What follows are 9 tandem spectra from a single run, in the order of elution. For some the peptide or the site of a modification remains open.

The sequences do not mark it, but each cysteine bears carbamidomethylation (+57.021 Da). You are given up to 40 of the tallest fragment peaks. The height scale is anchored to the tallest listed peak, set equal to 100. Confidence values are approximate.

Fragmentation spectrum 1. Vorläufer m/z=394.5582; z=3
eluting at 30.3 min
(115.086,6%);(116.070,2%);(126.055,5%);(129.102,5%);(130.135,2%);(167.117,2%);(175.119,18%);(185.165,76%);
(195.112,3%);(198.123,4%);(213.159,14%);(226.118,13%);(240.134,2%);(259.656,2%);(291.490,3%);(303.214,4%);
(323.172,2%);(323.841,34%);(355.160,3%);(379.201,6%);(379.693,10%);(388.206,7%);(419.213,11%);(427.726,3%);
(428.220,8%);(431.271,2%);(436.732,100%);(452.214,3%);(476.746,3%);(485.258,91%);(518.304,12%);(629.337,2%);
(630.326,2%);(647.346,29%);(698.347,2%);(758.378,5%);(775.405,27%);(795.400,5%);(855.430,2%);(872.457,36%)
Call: LVPPQESQKR [0.99]
Matched peaks:
(115.086,6%) = unassigned;(116.070,2%) = unassigned;(126.055,5%) = unassigned;(129.102,5%) = unassigned;(130.135,2%) = unassigned;(167.117,2%) = int PP-CO;(175.119,18%) = y1+;(185.165,76%) = a2+;
(195.112,3%) = int PP;(198.123,4%) = int PQ-CO;(213.159,14%) = b2+;(226.118,13%) = int PQ;(240.134,2%) = unassigned;(259.656,2%) = y4++;(291.490,3%) = y7+++;(303.214,4%) = y2+;
(323.172,2%) = int PPQ;(323.841,34%) = y8+++;(355.160,3%) = int PQE;(379.201,6%) = y6-H2O++;(379.693,10%) = y6-NH3++;(388.206,7%) = y6++;(419.213,11%) = unassigned;(427.726,3%) = y7-H2O++;
(428.220,8%) = y7-NH3++;(431.271,2%) = y3+;(436.732,100%) = y7++;(452.214,3%) = int PPQE;(476.746,3%) = y8-NH3++;(485.258,91%) = y8++;(518.304,12%) = y4+;(629.337,2%) = y5-H2O+;
(630.326,2%) = y5-NH3+;(647.346,29%) = y5+;(698.347,2%) = int PQESQK;(758.378,5%) = y6-NH3+;(775.405,27%) = y6+;(795.400,5%) = unassigned;(855.430,2%) = y7-NH3+;(872.457,36%) = y7+

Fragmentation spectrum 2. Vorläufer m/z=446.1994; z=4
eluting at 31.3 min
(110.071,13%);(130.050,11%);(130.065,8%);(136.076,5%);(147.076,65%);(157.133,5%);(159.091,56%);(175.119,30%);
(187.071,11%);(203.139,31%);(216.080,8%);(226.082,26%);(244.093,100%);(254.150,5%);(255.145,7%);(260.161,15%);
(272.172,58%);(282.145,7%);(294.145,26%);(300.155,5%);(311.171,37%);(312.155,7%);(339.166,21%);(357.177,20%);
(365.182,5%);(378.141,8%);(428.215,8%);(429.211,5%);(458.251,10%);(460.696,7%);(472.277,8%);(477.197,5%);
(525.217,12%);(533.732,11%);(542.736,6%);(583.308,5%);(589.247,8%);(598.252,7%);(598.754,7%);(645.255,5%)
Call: EEHEQREEQEWPR [0.80]; or something unlisted [0.20]
Matched peaks:
(110.071,13%) = imm(H);(130.050,11%) = unassigned;(130.065,8%) = unassigned;(136.076,5%) = unassigned;(147.076,65%) = unassigned;(157.133,5%) = unassigned;(159.091,56%) = imm(W);(175.119,30%) = y1+;
(187.071,11%) = unassigned;(203.139,31%) = unassigned;(216.080,8%) = unassigned;(226.082,26%) = unassigned;(244.093,100%) = unassigned;(254.150,5%) = unassigned;(255.145,7%) = y2-NH3+;(260.161,15%) = unassigned;
(272.172,58%) = y2+;(282.145,7%) = unassigned;(294.145,26%) = unassigned;(300.155,5%) = unassigned;(311.171,37%) = unassigned;(312.155,7%) = unassigned;(339.166,21%) = unassigned;(357.177,20%) = unassigned;
(365.182,5%) = unassigned;(378.141,8%) = b3-H2O+;(428.215,8%) = unassigned;(429.211,5%) = unassigned;(458.251,10%) = y3+;(460.696,7%) = b7-H2O++;(472.277,8%) = unassigned;(477.197,5%) = unassigned;
(525.217,12%) = b8-H2O++;(533.732,11%) = unassigned;(542.736,6%) = unassigned;(583.308,5%) = unassigned;(589.247,8%) = b9-H2O++;(598.252,7%) = b9++;(598.754,7%) = b9++ isotope;(645.255,5%) = unassigned

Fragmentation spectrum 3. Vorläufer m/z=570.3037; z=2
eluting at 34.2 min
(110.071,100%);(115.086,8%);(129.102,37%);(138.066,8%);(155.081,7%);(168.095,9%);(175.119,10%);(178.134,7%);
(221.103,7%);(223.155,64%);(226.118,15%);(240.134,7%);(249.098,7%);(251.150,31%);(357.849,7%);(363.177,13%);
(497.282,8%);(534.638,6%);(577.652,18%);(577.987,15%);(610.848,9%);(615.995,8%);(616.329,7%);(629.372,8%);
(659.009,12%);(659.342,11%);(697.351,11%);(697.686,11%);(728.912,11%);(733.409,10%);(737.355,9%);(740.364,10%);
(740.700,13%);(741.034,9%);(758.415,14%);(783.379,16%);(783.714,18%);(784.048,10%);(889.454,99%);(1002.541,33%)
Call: HIMEK(+27.99)IQGR [0.85]; or something unlisted [0.15]
Matched peaks:
(110.071,100%) = imm(H);(115.086,8%) = unassigned;(129.102,37%) = unassigned;(138.066,8%) = unassigned;(155.081,7%) = unassigned;(168.095,9%) = unassigned;(175.119,10%) = y1+;(178.134,7%) = unassigned;
(221.103,7%) = unassigned;(223.155,64%) = a2+;(226.118,15%) = unassigned;(240.134,7%) = unassigned;(249.098,7%) = unassigned;(251.150,31%) = b2+;(357.849,7%) = unassigned;(363.177,13%) = unassigned;
(497.282,8%) = unassigned;(534.638,6%) = unassigned;(577.652,18%) = unassigned;(577.987,15%) = unassigned;(610.848,9%) = unassigned;(615.995,8%) = unassigned;(616.329,7%) = unassigned;(629.372,8%) = y5+;
(659.009,12%) = unassigned;(659.342,11%) = unassigned;(697.351,11%) = unassigned;(697.686,11%) = unassigned;(728.912,11%) = unassigned;(733.409,10%) = unassigned;(737.355,9%) = unassigned;(740.364,10%) = unassigned;
(740.700,13%) = unassigned;(741.034,9%) = unassigned;(758.415,14%) = y6+;(783.379,16%) = unassigned;(783.714,18%) = unassigned;(784.048,10%) = unassigned;(889.454,99%) = y7+;(1002.541,33%) = y8+

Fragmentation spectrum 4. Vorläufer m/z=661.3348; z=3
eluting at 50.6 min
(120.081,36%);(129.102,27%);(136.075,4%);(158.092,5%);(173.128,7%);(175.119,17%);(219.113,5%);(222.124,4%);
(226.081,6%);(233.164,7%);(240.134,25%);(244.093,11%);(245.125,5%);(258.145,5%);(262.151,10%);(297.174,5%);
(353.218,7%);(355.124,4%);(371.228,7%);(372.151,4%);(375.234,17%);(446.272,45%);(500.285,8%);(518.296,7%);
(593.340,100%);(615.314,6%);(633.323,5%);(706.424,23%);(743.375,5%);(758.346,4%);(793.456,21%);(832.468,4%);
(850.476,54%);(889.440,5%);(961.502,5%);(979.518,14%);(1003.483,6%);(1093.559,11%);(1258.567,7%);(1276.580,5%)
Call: EKLFDQQNEGSIFAISR [0.99]
Species: Glycine max
Matched peaks:
(120.081,36%) = imm(F);(129.102,27%) = unassigned;(136.075,4%) = unassigned;(158.092,5%) = y1-NH3+;(173.128,7%) = unassigned;(175.119,17%) = y1+;(219.113,5%) = int FA;(222.124,4%) = unassigned;
(226.081,6%) = unassigned;(233.164,7%) = unassigned;(240.134,25%) = b2-H2O+;(244.093,11%) = int DQ;(245.125,5%) = y2-NH3+;(258.145,5%) = b2+;(262.151,10%) = y2+;(297.174,5%) = y5++;
(353.218,7%) = b3-H2O+;(355.124,4%) = unassigned;(371.228,7%) = b3+;(372.151,4%) = int DQQ;(375.234,17%) = y3+;(446.272,45%) = y4+;(500.285,8%) = b4-H2O+;(518.296,7%) = b4+;
(593.340,100%) = y5+;(615.314,6%) = b5-H2O+;(633.323,5%) = b5+;(706.424,23%) = y6+;(743.375,5%) = b6-H2O+;(758.346,4%) = unassigned;(793.456,21%) = y7+;(832.468,4%) = y8-H2O+;
(850.476,54%) = y8+;(889.440,5%) = b7+;(961.502,5%) = y9-H2O+;(979.518,14%) = y9+;(1003.483,6%) = b8+;(1093.559,11%) = y10+;(1258.567,7%) = b11-H2O+;(1276.580,5%) = b11+

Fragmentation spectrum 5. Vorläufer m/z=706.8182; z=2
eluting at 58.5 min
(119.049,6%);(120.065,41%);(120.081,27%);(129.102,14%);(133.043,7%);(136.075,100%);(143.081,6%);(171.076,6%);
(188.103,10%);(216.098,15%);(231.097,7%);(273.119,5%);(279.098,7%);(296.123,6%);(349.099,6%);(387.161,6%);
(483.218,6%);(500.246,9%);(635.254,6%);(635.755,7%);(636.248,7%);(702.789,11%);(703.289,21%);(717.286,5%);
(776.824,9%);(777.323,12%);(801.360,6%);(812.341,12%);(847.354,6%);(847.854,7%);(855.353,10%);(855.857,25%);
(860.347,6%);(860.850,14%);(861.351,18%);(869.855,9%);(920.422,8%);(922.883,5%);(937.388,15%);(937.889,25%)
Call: NTGNLLGVCGMNY [0.85]; or something unlisted [0.15]
Matched peaks:
(119.049,6%) = unassigned;(120.065,41%) = unassigned;(120.081,27%) = unassigned;(129.102,14%) = unassigned;(133.043,7%) = imm(C(cam));(136.075,100%) = imm(Y);(143.081,6%) = unassigned;(171.076,6%) = unassigned;
(188.103,10%) = a2+;(216.098,15%) = b2+;(231.097,7%) = unassigned;(273.119,5%) = b3+;(279.098,7%) = y2-NH3+;(296.123,6%) = y2+;(349.099,6%) = int CGM;(387.161,6%) = b4+;
(483.218,6%) = b5-NH3+;(500.246,9%) = b5+;(635.254,6%) = unassigned;(635.755,7%) = unassigned;(636.248,7%) = unassigned;(702.789,11%) = unassigned;(703.289,21%) = unassigned;(717.286,5%) = unassigned;
(776.824,9%) = unassigned;(777.323,12%) = unassigned;(801.360,6%) = unassigned;(812.341,12%) = unassigned;(847.354,6%) = unassigned;(847.854,7%) = unassigned;(855.353,10%) = unassigned;(855.857,25%) = unassigned;
(860.347,6%) = unassigned;(860.850,14%) = unassigned;(861.351,18%) = unassigned;(869.855,9%) = unassigned;(920.422,8%) = unassigned;(922.883,5%) = unassigned;(937.388,15%) = unassigned;(937.889,25%) = unassigned

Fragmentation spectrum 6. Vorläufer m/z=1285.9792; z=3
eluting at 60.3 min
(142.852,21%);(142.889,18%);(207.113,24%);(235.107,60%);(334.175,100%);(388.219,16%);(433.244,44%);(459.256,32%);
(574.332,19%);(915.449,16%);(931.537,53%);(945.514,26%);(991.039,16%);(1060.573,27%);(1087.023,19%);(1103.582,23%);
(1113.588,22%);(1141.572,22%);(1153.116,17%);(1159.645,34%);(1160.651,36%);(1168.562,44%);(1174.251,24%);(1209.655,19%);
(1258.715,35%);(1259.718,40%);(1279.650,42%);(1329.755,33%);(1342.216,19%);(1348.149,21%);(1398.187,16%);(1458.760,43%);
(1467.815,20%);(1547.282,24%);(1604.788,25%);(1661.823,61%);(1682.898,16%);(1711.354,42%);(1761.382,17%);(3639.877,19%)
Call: AYVVVNDSCYHQLVSHWLN(+0.98)THAVVEPFIIATNR isolated at M+2 [0.90]
Matched peaks:
(142.852,21%) = unassigned;(142.889,18%) = unassigned;(207.113,24%) = a2+;(235.107,60%) = b2+;(334.175,100%) = b3+;(388.219,16%) = unassigned;(433.244,44%) = b4+;(459.256,32%) = unassigned;
(574.332,19%) = y5+;(915.449,16%) = unassigned;(931.537,53%) = y8+;(945.514,26%) = unassigned;(991.039,16%) = unassigned;(1060.573,27%) = y9+;(1087.023,19%) = unassigned;(1103.582,23%) = y19++;
(1113.588,22%) = unassigned;(1141.572,22%) = unassigned;(1153.116,17%) = y20++;(1159.645,34%) = y10+;(1160.651,36%) = y10+ isotope;(1168.562,44%) = unassigned;(1174.251,24%) = y30+++;(1209.655,19%) = y21++;
(1258.715,35%) = y11+;(1259.718,40%) = y11+ isotope;(1279.650,42%) = parent-NH3+++;(1329.755,33%) = y12+;(1342.216,19%) = y23++;(1348.149,21%) = b23++;(1398.187,16%) = unassigned;(1458.760,43%) = unassigned;
(1467.815,20%) = unassigned;(1547.282,24%) = y26++;(1604.788,25%) = y27++;(1661.823,61%) = y28++;(1682.898,16%) = y15+;(1711.354,42%) = y29++;(1761.382,17%) = unassigned;(3639.877,19%) = unassigned

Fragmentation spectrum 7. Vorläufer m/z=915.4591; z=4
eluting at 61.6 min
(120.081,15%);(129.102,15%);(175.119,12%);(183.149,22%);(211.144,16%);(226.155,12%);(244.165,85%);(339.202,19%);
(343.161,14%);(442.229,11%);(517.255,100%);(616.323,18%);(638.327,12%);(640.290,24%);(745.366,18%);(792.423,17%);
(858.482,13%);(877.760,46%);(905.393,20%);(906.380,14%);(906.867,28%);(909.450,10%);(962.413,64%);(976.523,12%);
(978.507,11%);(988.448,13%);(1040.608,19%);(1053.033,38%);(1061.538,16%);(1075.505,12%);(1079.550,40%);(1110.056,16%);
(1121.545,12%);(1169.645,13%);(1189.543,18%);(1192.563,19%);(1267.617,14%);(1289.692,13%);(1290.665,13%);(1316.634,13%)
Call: VN(+0.98)GVAPGPVWTPIQPASKPAEMIQNLGCEVPMNR [0.85]; or something unlisted [0.15]
Species: Glycine max
Matched peaks:
(120.081,15%) = unassigned;(129.102,15%) = unassigned;(175.119,12%) = y1+;(183.149,22%) = int PI-CO;(211.144,16%) = int PI;(226.155,12%) = int KP;(244.165,85%) = unassigned;(339.202,19%) = int PIQ;
(343.161,14%) = int N(+0.98)GVA;(442.229,11%) = b5+;(517.255,100%) = y4+;(616.323,18%) = y5+;(638.327,12%) = int PGPVWT;(640.290,24%) = unassigned;(745.366,18%) = y6+;(792.423,17%) = b9+;
(858.482,13%) = unassigned;(877.760,46%) = unassigned;(905.393,20%) = y7+;(906.380,14%) = unassigned;(906.867,28%) = unassigned;(909.450,10%) = unassigned;(962.413,64%) = y8+;(976.523,12%) = b20-NH3++;
(978.507,11%) = b10+;(988.448,13%) = unassigned;(1040.608,19%) = unassigned;(1053.033,38%) = unassigned;(1061.538,16%) = b11-H2O+;(1075.505,12%) = y9+;(1079.550,40%) = b11+;(1110.056,16%) = unassigned;
(1121.545,12%) = y20++;(1169.645,13%) = unassigned;(1189.543,18%) = y10+;(1192.563,19%) = unassigned;(1267.617,14%) = unassigned;(1289.692,13%) = b13+;(1290.665,13%) = unassigned;(1316.634,13%) = unassigned

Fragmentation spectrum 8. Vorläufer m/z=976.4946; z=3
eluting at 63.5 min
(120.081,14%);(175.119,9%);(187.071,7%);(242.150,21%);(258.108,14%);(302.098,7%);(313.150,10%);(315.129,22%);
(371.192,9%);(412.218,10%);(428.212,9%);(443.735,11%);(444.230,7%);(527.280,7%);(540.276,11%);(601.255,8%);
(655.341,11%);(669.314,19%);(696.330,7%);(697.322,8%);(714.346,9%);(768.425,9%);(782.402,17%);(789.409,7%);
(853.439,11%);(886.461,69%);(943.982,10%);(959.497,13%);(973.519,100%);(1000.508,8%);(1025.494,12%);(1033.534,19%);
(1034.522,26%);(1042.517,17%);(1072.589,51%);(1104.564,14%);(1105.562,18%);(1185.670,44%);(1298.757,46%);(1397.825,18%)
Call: GSQDNVISQIPSQVQELAFPGSAQAVEK [0.90]
Matched peaks:
(120.081,14%) = imm(F);(175.119,9%) = unassigned;(187.071,7%) = unassigned;(242.150,21%) = unassigned;(258.108,14%) = unassigned;(302.098,7%) = unassigned;(313.150,10%) = int PSQ;(315.129,22%) = unassigned;
(371.192,9%) = int QEL;(412.218,10%) = int PSQV;(428.212,9%) = int QAVE;(443.735,11%) = y9++;(444.230,7%) = unassigned;(527.280,7%) = unassigned;(540.276,11%) = int PSQVQ;(601.255,8%) = b6+;
(655.341,11%) = unassigned;(669.314,19%) = unassigned;(696.330,7%) = b7-H2O+;(697.322,8%) = b7-NH3+;(714.346,9%) = b7+;(768.425,9%) = unassigned;(782.402,17%) = unassigned;(789.409,7%) = y8+;
(853.439,11%) = unassigned;(886.461,69%) = y9+;(943.982,10%) = unassigned;(959.497,13%) = unassigned;(973.519,100%) = unassigned;(1000.508,8%) = unassigned;(1025.494,12%) = b10-NH3+;(1033.534,19%) = y10+;
(1034.522,26%) = unassigned;(1042.517,17%) = b10+;(1072.589,51%) = unassigned;(1104.564,14%) = y11+;(1105.562,18%) = y11+ isotope;(1185.670,44%) = unassigned;(1298.757,46%) = unassigned;(1397.825,18%) = unassigned

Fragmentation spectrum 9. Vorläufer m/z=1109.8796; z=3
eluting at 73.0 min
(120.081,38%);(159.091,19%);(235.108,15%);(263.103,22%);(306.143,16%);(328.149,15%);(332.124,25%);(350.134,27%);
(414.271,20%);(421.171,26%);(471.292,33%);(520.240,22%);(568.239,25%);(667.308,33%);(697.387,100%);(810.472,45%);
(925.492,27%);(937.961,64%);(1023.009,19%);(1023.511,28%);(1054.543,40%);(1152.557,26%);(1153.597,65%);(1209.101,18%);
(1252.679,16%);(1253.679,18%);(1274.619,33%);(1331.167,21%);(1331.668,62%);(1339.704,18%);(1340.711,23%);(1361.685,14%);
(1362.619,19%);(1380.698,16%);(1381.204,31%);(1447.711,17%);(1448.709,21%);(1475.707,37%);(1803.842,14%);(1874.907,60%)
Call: FDSFAVIMLCVGIPTEWSVVEDLPEGPAVK plus a sodium ion in place of a proton (+21.982 Da), site not determined [0.90]
Matched peaks:
(120.081,38%) = imm(F);(159.091,19%) = imm(W);(235.108,15%) = a2+;(263.103,22%) = b2+;(306.143,16%) = int SFA;(328.149,15%) = unassigned;(332.124,25%) = b3-H2O+;(350.134,27%) = b3+;
(414.271,20%) = y4+;(421.171,26%) = int DSFA;(471.292,33%) = y5+;(520.240,22%) = unassigned;(568.239,25%) = b5+;(667.308,33%) = b6+;(697.387,100%) = y7+;(810.472,45%) = y8+;
(925.492,27%) = y9+;(937.961,64%) = y17++;(1023.009,19%) = y19++;(1023.511,28%) = y19++ isotope;(1054.543,40%) = y10+;(1152.557,26%) = y21++;(1153.597,65%) = y11+;(1209.101,18%) = y22++;
(1252.679,16%) = y12+;(1253.679,18%) = y12+ isotope;(1274.619,33%) = y23++;(1331.167,21%) = y24++;(1331.668,62%) = y24++ isotope;(1339.704,18%) = y13+;(1340.711,23%) = y13+ isotope;(1361.685,14%) = unassigned;
(1362.619,19%) = unassigned;(1380.698,16%) = y25++;(1381.204,31%) = y25++ isotope;(1447.711,17%) = unassigned;(1448.709,21%) = unassigned;(1475.707,37%) = unassigned;(1803.842,14%) = unassigned;(1874.907,60%) = y17+

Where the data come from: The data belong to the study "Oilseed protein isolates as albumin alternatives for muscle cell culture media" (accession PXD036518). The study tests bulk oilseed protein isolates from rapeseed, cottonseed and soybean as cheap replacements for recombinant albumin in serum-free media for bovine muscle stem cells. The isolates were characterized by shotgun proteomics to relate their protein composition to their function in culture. Sample conditions: organism: Glycine max; material: soybean protein isolate; extract: alkaline extraction, acid precipitation, soluble at pH 7.2, ultrafiltration 3 kDa. Digested with trypsin. Run on Orbitrap Exploris 480, fragmented with HCD.